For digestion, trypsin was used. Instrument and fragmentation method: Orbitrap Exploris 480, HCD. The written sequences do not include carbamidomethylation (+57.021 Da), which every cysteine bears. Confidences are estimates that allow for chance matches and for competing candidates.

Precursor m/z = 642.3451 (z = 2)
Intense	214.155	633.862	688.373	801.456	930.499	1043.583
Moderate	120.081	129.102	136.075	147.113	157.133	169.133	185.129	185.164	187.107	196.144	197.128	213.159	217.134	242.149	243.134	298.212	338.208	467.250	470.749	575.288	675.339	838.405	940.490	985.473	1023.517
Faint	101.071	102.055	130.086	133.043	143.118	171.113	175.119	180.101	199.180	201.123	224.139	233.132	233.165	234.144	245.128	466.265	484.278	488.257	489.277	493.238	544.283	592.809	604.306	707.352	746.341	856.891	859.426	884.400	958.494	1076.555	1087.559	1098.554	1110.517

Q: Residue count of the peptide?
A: Its length is 11 residues.

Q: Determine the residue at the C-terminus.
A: Residue: lysine (K).

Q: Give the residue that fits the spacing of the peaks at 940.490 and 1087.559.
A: Spacing 147.069 -> phenylalanine (F), residue mass 147.068.

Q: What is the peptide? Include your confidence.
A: VPFPLMHIDSK (confident, 99%)

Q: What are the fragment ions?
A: 147.113 is y_1, 234.144 is y_2, 940.490 is y_8, 470.749 is y_8++, 1087.559 is y_9, 544.283 is y_9++, 592.809 is y_10++, 197.128 is b_2, 129.102 is y_1-H2O, 130.086 is y_1-NH3, 169.133 is a_2, 120.081 is imm F
Apparently also in the isolation window: QILEIISQNAR, charge 2, m/z 642.87; its peaks: 175.119 is y_1, 242.149 is b_2, 484.278 is b_4, 488.257 is y_4, 575.288 is y_5, 688.373 is y_6, 801.456 is y_7, 930.499 is y_8, 1043.583 is y_9